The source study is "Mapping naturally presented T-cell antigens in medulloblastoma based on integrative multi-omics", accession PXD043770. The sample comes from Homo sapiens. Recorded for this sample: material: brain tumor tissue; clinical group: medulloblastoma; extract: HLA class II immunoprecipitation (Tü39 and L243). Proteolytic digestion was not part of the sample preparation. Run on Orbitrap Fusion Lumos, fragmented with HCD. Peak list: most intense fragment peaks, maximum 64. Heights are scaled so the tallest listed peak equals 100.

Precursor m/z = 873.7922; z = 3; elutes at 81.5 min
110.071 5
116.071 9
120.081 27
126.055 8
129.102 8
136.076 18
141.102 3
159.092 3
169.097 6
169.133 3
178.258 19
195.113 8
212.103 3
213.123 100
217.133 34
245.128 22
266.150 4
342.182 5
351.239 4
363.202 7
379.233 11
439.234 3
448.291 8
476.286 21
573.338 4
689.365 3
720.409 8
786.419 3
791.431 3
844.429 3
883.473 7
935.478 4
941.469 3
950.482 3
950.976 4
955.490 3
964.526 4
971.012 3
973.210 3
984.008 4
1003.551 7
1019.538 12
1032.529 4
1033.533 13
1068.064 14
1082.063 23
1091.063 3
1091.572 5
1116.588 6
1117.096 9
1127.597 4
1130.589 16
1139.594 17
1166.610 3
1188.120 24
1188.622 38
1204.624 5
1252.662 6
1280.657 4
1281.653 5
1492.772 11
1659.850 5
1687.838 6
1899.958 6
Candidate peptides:
#1 FPPPPALPFYPASAYPRHFGPVPP (fairly high)
Cleavages seen: 10 of 23
Residues whose order the peaks leave open: F1-P2, P5-L7, P8-F9, P11-A14, P16-V22
Assignments: 116.071 [y(1) +P], 213.123 [y(2) +P], 1003.551 [y(9)], 1166.610 [y(10) +Y], 1492.772 [y(14)], 1899.958 [y(17) +PFY], 950.482 [y(17)^2], 1091.063 [y(20)^2 +PAL], 1139.594 [y(21)^2 +P], 1188.120 [y(22)^2 +P], 245.128 [b(2) +FP], 342.182 [b(3) +P], 439.234 [b(4) +P], 720.409 [b(7) +PAL], 964.526 [b(9) +PF], 1127.597 [b(10) +Y], 195.113 [y(2)-H2O], 941.469 [y(17)-H2O^2], 1033.533 [y(19)-H2O^2], 1082.063 [y(20)-H2O^2], 1130.589 [y(21)-H2O^2], 217.133 [a(2)], 141.102 [internal PA-CO], 169.097 [internal PA], 266.150 [internal PPA], 363.202 [internal PPPA], 379.233 [internal PPAL], 476.286 [internal PPPAL], 573.338 [internal PPPPAL], 689.365 [internal PALPFY], 110.071 [Imm-H], 120.081 [Imm-F], 136.076 [Imm-Y], 950.976 [y(17)^2 isotope], 1091.572 [y(20)^2 isotope], 1188.622 [y(22)^2 isotope]